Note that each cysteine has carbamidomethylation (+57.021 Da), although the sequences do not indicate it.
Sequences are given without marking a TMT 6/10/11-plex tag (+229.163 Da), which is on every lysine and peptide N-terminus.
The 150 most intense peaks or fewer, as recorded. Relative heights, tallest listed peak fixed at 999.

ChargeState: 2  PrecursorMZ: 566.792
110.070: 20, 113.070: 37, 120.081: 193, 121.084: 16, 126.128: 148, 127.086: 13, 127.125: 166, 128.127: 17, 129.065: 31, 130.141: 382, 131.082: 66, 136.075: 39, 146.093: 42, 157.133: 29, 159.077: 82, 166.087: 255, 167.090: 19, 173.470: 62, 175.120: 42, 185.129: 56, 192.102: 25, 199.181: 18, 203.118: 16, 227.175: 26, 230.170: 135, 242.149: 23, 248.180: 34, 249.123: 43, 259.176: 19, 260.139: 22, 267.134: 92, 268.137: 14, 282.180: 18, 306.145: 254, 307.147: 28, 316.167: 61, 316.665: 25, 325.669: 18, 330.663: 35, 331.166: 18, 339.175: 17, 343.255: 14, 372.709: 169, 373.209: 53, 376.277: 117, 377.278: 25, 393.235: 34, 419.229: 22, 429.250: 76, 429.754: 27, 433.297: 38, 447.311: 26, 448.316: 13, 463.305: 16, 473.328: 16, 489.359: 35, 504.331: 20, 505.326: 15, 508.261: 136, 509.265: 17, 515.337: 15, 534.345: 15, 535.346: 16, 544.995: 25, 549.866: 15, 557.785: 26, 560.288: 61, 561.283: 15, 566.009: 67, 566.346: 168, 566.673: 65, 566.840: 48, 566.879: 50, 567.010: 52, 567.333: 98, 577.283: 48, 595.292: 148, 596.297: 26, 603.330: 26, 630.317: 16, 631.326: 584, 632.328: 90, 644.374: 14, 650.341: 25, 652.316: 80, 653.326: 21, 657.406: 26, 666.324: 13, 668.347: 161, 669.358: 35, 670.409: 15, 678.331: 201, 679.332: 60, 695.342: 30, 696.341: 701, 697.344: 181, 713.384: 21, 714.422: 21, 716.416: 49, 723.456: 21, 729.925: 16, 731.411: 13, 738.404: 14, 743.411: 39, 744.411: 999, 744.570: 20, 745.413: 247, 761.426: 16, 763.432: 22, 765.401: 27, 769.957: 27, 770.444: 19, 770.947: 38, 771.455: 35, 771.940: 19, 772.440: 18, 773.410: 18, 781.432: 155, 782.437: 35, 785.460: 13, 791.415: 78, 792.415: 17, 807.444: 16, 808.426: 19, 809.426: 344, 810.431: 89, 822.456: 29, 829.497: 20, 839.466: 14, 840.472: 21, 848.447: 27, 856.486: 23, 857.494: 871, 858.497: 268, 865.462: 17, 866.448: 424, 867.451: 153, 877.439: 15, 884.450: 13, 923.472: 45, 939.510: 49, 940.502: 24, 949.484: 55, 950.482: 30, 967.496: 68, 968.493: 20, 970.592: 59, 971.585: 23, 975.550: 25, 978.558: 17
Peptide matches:
* YDSTLGTF, very strong
PTMs: only the fixed ones | Theoretical neutral mass: 1131.5651 Da | Protein: Glyceraldehyde-3-phosphate dehydrogenase A, chloroplastic (GAPA, P50362) | Organism: Chlamydomonas reinhardtii | Specificity: one end was not made by the enzyme
Peak identities: imm(F) at 120.08; imm(F)+i at 121.08; tag reporter at 126.13; tag reporter at 127.13; tag reporter at 128.13; tag reporter at 130.14; imm(Y) at 136.08; y1 at 166.09; y1+i at 167.09; whole tag at 230.17; y2-18 at 249.12; y2 at 267.13; y2+i at 268.14; y3-18 at 306.15; y3-18+i at 307.15; int TLGT at 373.21; b1 at 393.24; y4-18 at 419.23; b2 at 508.26; b2+i at 509.27; prec-18^2 at 557.79; b3-18 at 577.28; b3 at 595.29; b3+i at 596.30; a4 at 668.35; b4-18 at 678.33; b4-18+i at 679.33; b4 at 696.34; b4+i at 697.34; a5 at 781.43; a5+i at 782.44; b5-18 at 791.42; b5-18+i at 792.42; b5 at 809.43; b5+i at 810.43; b6 at 866.45; b6+i at 867.45; b7-18 at 949.48; b7-18+i at 950.48; b7 at 967.50; b7+i at 968.49

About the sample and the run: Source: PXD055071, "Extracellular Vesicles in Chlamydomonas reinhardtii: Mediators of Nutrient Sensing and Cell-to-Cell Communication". Sampled organism(s): Chlamydomonas reinhardtii. Conditions of this sample: material: extracellular vesicles from culture medium. The proteins had been digested by trypsin. Instrument: Orbitrap Fusion; fragmentation: HCD.